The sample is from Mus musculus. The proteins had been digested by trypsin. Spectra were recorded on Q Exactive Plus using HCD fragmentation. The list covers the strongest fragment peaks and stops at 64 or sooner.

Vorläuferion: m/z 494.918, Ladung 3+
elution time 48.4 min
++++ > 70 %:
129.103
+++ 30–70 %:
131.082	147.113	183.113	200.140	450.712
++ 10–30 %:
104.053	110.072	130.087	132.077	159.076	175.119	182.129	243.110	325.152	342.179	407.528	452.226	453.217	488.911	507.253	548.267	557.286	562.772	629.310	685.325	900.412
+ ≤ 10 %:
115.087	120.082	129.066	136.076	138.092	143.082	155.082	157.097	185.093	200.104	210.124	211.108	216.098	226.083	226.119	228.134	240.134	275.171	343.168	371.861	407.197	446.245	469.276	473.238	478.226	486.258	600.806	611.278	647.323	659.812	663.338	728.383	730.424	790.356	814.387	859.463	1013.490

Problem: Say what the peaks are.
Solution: 147.11 y1; 548.27 y5; 685.33 y6; 343.17 y6++; 407.20 y8++; 900.41 y9; 450.71 y9++; 1013.49 y10; 507.25 y10++; 228.13 b2; 342.18 b3; 129.10 y1-H2O; 130.09 y1-NH3; 562.77 y11-NH3++; 210.12 b2-H2O; 211.11 b2-NH3; 325.15 b3-NH3; 452.23 b4-H2O; 453.22 b4-NH3; 659.81 b13-H2O++; 200.14 a2; 488.91 precursor-H2O+++; 129.07 internal-GA; 216.10 internal-NT; 243.11 internal-NQ; 110.07 immonium H

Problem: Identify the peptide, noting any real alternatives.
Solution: QVNQISGAHNTADK (confident, 99%)

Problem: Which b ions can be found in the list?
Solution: b2 and b3.

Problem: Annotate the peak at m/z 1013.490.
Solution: The peak at m/z 1013.490 comes from y10, that is, the last 10 residues (ISGAHNTADK), charge 1+.